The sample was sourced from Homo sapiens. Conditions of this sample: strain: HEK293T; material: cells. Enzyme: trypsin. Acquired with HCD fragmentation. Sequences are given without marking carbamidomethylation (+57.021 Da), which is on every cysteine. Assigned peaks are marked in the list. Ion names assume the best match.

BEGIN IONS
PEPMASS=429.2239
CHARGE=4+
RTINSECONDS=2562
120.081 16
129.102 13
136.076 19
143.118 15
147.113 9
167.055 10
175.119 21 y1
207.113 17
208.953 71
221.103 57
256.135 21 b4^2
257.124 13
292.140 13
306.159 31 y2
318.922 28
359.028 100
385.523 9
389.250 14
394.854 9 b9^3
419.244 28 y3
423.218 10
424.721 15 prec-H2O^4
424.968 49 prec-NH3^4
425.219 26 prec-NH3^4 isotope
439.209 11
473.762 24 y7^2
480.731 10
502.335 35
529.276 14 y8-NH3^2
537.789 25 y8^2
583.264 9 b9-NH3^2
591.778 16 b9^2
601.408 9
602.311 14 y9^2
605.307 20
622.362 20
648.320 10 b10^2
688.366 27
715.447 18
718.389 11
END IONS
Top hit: [Gln->pyro-Glu]-QRKDEQEREILMR [confident]
Elemental formula: C70H120N24O24S
Error: +2.2 ppm
Cleavages seen: 7 of 12
From protein: Transcription initiation factor TFIID subunit 4 (TAF4, O00268)
Protein positions: 956-968
Species: Homo sapiens
Observed mass: 1712.866 Da